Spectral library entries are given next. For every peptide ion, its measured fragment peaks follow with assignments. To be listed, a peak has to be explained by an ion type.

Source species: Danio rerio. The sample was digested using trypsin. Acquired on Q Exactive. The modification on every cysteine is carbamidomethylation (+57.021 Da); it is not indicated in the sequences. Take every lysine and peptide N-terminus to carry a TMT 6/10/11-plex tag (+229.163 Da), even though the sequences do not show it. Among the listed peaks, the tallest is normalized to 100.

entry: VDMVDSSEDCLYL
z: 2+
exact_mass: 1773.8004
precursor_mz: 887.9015
msms:
  - mz: 136.076
    intensity: 100
    label: "imm(Y)"
  - mz: 230.171
    intensity: 29
    label: "whole tag"
  - mz: 444.266
    intensity: 63
    label: "b(2)"
  - mz: 575.308
    intensity: 65
    label: "b(3)"
  - mz: 674.375
    intensity: 63
    label: "b(4)"
  - mz: 789.400
    intensity: 36
    label: "b(5)"
  - mz: 876.430
    intensity: 23
    label: "b(6)"
  - mz: 1207.537
    intensity: 34
    label: "b(9)"
Confidence in the match: high